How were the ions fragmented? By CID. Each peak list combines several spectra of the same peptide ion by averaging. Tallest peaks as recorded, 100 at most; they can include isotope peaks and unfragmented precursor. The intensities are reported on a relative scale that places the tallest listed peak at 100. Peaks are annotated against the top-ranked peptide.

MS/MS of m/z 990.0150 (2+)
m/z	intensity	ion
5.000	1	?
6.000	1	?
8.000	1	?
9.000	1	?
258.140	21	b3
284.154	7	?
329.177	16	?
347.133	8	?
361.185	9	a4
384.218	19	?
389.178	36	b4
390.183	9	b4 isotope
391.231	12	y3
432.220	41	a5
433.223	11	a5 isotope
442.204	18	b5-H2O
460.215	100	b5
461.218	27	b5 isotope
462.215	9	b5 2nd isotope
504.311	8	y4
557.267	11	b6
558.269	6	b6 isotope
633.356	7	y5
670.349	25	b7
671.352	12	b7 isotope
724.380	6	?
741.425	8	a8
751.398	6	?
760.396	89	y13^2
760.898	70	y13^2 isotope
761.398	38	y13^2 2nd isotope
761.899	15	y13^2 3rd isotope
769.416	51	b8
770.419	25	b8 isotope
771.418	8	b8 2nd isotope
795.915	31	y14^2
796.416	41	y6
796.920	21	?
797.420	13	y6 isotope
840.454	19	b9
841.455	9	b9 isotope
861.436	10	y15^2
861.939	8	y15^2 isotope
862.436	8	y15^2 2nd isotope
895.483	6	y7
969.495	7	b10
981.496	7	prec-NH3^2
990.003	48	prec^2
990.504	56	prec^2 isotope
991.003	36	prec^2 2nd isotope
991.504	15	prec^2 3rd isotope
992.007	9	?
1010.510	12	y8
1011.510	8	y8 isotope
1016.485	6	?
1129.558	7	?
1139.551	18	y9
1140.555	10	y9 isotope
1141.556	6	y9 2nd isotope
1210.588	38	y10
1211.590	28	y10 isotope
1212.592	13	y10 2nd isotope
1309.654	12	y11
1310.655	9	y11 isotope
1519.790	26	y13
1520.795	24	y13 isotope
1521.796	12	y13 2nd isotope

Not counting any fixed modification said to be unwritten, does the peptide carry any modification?
The answer is no.

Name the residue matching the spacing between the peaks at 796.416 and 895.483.
The step is 99.067; valine (V) has residue mass 99.068 and matches it.

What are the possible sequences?
SGLMAPLVAEDVYEIIMK
Probability: 99%

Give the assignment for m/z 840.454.
m/z 840.454, ion b9, the first 9 residues (SGLMAPLVA), charge 1+.

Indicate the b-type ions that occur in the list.
b3, b4, b5, b6, b7, b8, b9 and b10.

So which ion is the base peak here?
Ion: b5. m/z: 460.215. Corresponds to the first 5 residues (SGLMA), charge 1+.